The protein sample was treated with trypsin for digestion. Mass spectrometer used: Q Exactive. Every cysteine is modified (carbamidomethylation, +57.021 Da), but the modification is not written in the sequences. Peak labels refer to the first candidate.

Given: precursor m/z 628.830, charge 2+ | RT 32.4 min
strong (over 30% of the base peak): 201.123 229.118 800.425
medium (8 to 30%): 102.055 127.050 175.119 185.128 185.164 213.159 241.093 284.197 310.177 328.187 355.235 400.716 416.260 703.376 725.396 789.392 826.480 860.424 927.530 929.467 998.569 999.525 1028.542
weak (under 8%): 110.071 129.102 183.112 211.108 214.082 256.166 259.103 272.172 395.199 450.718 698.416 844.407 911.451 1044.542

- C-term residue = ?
  The residue is arginine (R).

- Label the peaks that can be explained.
  y1 +R	175.119
y4 +GLA	416.260
y7 +GTE	703.376
y8 +P	800.425
y8++	400.716
y9 +E	929.467
y10 +V	1028.542
b2 +EV	229.118
b3 +V	328.187
y9-H2O	911.451
b2-H2O	211.108
b3-H2O	310.177
a1	102.055
a2	201.123
int. LA	185.128

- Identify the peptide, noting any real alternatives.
  EVVEPGTEGLAR (confident)